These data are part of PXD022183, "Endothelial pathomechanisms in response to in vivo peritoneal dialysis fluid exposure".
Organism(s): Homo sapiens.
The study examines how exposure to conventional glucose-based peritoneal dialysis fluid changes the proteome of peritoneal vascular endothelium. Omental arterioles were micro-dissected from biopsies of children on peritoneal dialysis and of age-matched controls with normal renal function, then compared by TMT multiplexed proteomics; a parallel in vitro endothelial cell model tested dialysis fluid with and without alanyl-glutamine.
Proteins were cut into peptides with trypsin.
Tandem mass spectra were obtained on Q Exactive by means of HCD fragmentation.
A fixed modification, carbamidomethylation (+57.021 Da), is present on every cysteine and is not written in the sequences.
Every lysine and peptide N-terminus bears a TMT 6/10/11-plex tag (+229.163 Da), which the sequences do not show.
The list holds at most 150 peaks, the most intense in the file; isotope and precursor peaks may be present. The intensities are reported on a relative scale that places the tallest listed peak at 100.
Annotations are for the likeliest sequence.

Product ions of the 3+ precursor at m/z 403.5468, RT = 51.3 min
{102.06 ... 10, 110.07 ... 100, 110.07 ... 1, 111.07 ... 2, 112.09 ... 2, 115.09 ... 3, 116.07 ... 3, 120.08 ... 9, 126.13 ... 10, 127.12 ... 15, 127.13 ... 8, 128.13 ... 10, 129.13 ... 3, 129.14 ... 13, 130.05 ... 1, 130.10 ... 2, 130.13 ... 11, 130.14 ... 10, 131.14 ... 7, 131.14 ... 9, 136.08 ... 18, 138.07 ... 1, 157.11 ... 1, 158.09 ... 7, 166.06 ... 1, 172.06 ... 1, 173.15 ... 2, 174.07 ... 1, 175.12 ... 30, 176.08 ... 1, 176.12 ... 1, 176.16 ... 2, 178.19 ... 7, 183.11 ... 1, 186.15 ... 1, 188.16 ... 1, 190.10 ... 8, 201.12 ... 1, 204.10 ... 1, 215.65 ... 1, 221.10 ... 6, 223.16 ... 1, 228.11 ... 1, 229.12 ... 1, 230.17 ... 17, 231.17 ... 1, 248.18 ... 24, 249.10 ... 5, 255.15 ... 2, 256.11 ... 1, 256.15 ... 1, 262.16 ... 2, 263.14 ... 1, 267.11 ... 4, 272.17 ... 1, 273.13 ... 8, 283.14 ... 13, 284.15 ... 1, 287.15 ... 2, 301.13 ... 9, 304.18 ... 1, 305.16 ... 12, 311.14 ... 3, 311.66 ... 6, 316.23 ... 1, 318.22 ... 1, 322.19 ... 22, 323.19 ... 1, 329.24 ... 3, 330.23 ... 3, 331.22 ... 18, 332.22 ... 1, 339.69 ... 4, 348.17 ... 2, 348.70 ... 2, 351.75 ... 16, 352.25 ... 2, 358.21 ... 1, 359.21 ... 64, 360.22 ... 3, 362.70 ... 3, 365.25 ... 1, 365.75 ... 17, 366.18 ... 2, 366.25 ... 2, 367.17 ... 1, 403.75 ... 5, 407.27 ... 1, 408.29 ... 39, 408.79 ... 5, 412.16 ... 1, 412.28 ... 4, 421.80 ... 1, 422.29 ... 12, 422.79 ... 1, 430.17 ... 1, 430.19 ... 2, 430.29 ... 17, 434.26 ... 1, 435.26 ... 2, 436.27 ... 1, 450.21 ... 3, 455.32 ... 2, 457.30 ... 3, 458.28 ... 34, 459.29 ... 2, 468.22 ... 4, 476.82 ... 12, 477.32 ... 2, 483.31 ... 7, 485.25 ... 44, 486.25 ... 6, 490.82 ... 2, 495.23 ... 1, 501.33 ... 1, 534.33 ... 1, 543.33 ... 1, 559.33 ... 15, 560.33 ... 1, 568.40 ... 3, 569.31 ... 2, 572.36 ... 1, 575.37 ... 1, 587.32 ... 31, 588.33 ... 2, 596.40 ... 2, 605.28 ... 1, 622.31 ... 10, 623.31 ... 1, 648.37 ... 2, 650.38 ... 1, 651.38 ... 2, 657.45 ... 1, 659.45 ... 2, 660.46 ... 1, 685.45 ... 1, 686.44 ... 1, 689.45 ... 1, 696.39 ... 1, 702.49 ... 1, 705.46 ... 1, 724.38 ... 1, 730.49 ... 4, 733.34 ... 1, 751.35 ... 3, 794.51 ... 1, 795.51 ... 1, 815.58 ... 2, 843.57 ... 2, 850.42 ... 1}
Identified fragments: 175.12 [y(1) +R]; 322.19 [y(2) +F]; 485.25 [y(3) +Y]; 622.31 [y(4) +H]; 311.66 [y(4)++]; 751.35 [y(5) +E]; 850.42 [y(6) +V]; 359.21 [b(1) +E]; 458.28 [b(2) +V]; 587.32 [b(3) +E]; 724.38 [b(4) +H]; 362.70 [b(4)++]; 157.11 [y(1)-H2O]; 158.09 [y(1)-NH3]; 304.18 [y(2)-H2O]; 305.16 [y(2)-NH3]; 468.22 [y(3)-NH3]; 605.28 [y(4)-NH3]; 733.34 [y(5)-H2O]; 367.17 [y(5)-H2O++]; 569.31 [b(3)-H2O]; 331.22 [a(1)]; 430.29 [a(2)]; 559.33 [a(3)]; 696.39 [a(4)]; 201.12 [internal VE-CO]; 229.12 [internal VE]; 249.10 [internal EH-H2O]; 267.11 [internal EH]; 273.13 [internal HY-CO]; 283.14 [internal YF-CO]; 301.13 [internal HY]; 311.14 [internal YF]; 348.17 [internal VEH-H2O]; 366.18 [internal VEH]; 412.16 [internal EHY-H2O]; 430.17 [internal EHY]; 102.06 [imm. E]; 110.07 [imm. H]; 112.09 [imm. R-NH3]; 120.08 [imm. F]; 136.08 [imm. Y]; 230.17 [tag ion]; 126.13 [tag reporter]; 127.12 [tag reporter]; 127.13 [tag reporter]; 128.13 [tag reporter]; 129.13 [tag reporter]; 129.14 [tag reporter]; 130.13 [tag reporter]; 130.14 [tag reporter]; 131.14 [tag reporter]; 131.14 [tag reporter]; 111.07 [imm. H iso1]; 176.12 [y(1) iso1]; 231.17 [tag ion iso1]; 284.15 [internal YF-CO iso1]; 323.19 [y(2) iso1]; 332.22 [a(1) iso1]; 360.22 [b(1) iso1]; 459.29 [b(2) iso1]; 486.25 [y(3) iso1]; 560.33 [a(3) iso1]; 588.33 [b(3) iso1]; 623.31 [y(4) iso1]
Top hit: EVEHYFR
Match probability: 0.99
Modified residues: only the fixed ones
Molecular formula: C53[13C]4H82N13[15N]O15
Monoisotopic mass: 1207.6189 Da
Mass error: -0.2 ppm
Intensity explained: 71%
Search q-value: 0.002
Source protein: Collagen alpha-6(VI) chain (COL6A6, A6NMZ7)
Taxon: Homo sapiens
Neutral mass: 1207.619 Da
Residues the ladder does not order: none